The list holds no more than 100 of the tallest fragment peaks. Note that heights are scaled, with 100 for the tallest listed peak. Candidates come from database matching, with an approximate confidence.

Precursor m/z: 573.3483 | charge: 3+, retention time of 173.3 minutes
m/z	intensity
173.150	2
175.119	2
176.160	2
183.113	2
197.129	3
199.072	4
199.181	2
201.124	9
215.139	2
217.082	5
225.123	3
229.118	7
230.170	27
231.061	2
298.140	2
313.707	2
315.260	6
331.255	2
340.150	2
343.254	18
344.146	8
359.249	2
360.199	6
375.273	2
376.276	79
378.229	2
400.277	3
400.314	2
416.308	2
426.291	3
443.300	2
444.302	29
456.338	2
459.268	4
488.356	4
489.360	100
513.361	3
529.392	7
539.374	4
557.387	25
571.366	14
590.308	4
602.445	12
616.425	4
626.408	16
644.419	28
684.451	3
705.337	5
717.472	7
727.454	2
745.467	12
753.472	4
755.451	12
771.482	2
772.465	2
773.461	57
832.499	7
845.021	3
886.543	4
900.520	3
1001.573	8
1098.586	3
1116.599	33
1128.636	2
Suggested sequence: [TMT6plex]-LTLSELDDIIK[TMT6plex]
Assignment confidence: very strong, 99%
Error: -2.8 ppm; Explained intensity: 87%; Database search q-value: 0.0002; From protein: Laminin subunit alpha-4 (LAMA4, Q16363); Location: 546-556; Observed mass: 1717.023 Da; Residues the ladder does not order: none
Assigned peaks:
  183.11 internal LS-H2O
  197.13 internal TL-H2O
  199.07 internal SE-H2O
  201.12 internal LS
  215.14 internal TL
  217.08 internal SE
  229.12 internal LD
  230.17 tag ion
  231.06 internal DD
  315.26 a1
  343.25 b1
  344.15 internal LDD
  359.25 y1-NH3
  376.28 y1
  416.31 a2
  426.29 b2-H2O
  444.30 b2
  459.27 y10³⁺
  489.36 y2
  529.39 a3
  539.37 b3-H2O
  557.39 b3
  602.45 y3
  616.43 a4
  626.41 b4-H2O
  644.42 b4
  717.47 y4
  745.47 a5
  755.45 b5-H2O
  773.46 b5
  832.50 y5
  886.54 b6
  1001.57 b7
  1098.59 b8-H2O
  1116.60 b8

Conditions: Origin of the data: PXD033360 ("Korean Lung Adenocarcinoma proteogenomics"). The sample was obtained from Homo sapiens. The sample: material: lung tissue; clinical group: never-smoker lung adenocarcinoma without EGFR or ALK alteration; extract: tryptic peptides, high-pH reversed-phase fraction, global proteome; fraction: 24. Proteolysis was carried out with trypsin. These are HCD spectra acquired on Q Exactive.